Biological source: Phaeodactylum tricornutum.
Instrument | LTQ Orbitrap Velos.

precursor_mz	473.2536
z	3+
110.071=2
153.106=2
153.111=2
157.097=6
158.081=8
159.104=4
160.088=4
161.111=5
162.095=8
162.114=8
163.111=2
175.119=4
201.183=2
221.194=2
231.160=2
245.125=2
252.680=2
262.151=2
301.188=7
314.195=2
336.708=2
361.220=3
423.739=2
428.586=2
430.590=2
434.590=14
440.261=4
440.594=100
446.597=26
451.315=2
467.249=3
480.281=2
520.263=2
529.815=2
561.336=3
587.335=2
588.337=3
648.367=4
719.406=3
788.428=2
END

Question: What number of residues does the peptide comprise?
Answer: 10 residues long.

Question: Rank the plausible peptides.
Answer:
1) [+304.2054]-RAS[+79.9663]ASSLVSR (prob. 99%)

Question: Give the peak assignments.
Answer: {"y1": 175.119, "b1 2+": 231.160, "y2-NH3": 245.125, "y2": 262.151, "b3-H3PO4 2+": 301.188, "b4-H3PO4 2+": 336.708, "y3": 361.220, "b6-H3PO4 2+": 423.739, "p-H3PO4 3+": 440.594, "p-H2O 3+": 467.249, "b7-H3PO4 2+": 480.281, "b7-H2O 2+": 520.263, "b8-H3PO4 2+": 529.815, "y5": 561.336, "y6": 648.367, "y7": 719.406, "y8-H3PO4": 788.428}

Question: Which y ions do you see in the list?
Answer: y1, y2, y3, y5, y6 and y7.